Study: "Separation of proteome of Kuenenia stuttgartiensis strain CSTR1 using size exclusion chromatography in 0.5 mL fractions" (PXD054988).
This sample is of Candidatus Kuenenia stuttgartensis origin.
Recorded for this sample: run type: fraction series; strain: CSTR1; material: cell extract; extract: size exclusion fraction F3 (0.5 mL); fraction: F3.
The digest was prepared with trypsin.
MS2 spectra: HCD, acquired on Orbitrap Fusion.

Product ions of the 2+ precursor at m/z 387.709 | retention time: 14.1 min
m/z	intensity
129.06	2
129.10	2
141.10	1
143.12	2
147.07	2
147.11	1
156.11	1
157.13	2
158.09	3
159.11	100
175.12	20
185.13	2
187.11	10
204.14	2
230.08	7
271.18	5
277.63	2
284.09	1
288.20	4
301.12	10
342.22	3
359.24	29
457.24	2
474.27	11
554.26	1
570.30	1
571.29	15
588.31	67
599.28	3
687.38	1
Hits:
1. SVNDALR - 0.99
Mods: none; Formula: C31H55N11O12; Monoisotopic mass: 773.4032 Da; Explained intensity: 94%; Bonds covered: 6 of 6; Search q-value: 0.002; From protein: Large ribosomal subunit protein uL22 (rplV, Q1Q152)
Ion assignments:
129.06	2	?
129.10	2	?
141.10	1	?
143.12	2	?
147.07	2	?
147.11	1	?
156.11	1	?
157.13	2	internal AL-CO
158.09	3	y1-NH3
159.11	100	a2
175.12	20	y1
185.13	2	internal AL
187.11	10	b2
204.14	2	?
230.08	7	internal ND
271.18	5	y2-NH3
277.63	2	?
284.09	1	?
288.20	4	y2
301.12	10	internal NDA
342.22	3	y3-NH3
359.24	29	y3
457.24	2	y4-NH3
474.27	11	y4
554.26	1	?
570.30	1	y5-H2O
571.29	15	y5-NH3
588.31	67	y5
599.28	3	?
687.38	1	y6